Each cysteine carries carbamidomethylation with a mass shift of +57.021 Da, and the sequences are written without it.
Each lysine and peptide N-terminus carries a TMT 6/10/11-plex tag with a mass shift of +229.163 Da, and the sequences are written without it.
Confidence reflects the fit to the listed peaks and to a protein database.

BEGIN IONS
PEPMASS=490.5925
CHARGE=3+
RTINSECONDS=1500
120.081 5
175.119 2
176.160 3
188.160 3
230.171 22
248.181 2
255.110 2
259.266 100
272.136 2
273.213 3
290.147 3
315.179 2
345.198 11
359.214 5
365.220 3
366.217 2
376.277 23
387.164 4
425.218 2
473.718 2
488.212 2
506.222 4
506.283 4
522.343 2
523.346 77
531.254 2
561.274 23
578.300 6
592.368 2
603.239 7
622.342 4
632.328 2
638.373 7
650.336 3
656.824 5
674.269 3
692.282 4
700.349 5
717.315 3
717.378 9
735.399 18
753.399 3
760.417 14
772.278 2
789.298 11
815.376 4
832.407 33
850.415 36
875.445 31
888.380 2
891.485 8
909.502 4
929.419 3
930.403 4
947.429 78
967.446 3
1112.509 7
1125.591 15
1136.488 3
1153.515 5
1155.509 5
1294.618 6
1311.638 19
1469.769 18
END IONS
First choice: DTDRDN[+0.9840]FK
Confidence: confident
PTMs: deamidation on N6; Molecular formula: C57[13C]8H102N14[15N]2O22; Mass error: -0.5 ppm; Matched intensity: 49%; Precursor neutral mass: 1468.756 Da
What each peak is: 947.429 [b6]; 523.346 [y2]; 832.407 [b5]; 376.277 [y1]; 561.274 [b3]; 230.171 [cleaved tag]; 1469.769 [prec]; 345.198 [b1]; 717.378 [b4]; 891.485 [y5-H2O]; 638.373 [y3]; 120.081 [imm F]; 700.349 [b4-NH3]; 815.376 [b5-NH3]; 909.502 [y5]; 930.403 [b6-NH3]; 387.164 [internal DRD]; 753.399 [y4]; 929.419 [b6-H2O]; 272.136 [internal DR]; 488.212 [internal TDRD]

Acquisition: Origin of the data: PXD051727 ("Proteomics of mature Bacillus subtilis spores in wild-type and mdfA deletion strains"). Derived from Bacillus subtilis PY79. Experimental condition: strain: PY79; material: mature spores; extract: high pH reversed-phase peptide fraction; fraction: 1. The sample was digested using trypsin. Mass spectrometer: Orbitrap Fusion.